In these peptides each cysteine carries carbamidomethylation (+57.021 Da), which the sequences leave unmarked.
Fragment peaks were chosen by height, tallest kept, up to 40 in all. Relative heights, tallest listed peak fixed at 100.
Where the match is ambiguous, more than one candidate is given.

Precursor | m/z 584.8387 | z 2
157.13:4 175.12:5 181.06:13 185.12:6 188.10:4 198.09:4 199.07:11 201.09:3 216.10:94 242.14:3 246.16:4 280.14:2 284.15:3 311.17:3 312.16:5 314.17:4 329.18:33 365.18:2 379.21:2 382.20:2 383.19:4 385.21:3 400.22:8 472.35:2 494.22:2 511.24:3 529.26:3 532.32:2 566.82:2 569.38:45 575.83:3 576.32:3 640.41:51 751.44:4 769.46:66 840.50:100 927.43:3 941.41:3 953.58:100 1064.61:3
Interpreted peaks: y1 175.12, y2 246.16, y5 569.38, y6 640.41, y7 769.46, y8 840.50, y9 953.58, b2 216.10, b3 329.18, b4 400.22, b5 529.26, y7-18 751.44, y10-17 1064.61, b2-18 198.09, b2-17 199.07, b3-18 311.17, b3-17 312.16, b4-17 383.19, a2 188.10, prec-18^2+ 575.83, prec-17^2+ 576.32, internal AE 201.09, internal LAE 314.17, internal LAEA 385.21
Peptide matches:
1. SQLAEAPLLAR (99%)
PTMs: none
Molecular formula: C51H89N15O16
Monoisotopic mass: 1167.6612 Da
Mass error: +1.4 ppm
Bonds covered: 7 of 10
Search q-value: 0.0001
Precursor neutral mass: 1167.663 Da
Stretches of unproven order: S1-Q2, P7-L9

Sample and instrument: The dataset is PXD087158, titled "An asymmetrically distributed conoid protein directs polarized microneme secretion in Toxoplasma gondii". Taxon: Toxoplasma gondii ME49. Sample details: extract: streptavidin enrichment of biotinylated proteins, in-gel tryptic digest. Proteins were subjected to digestion with trypsin.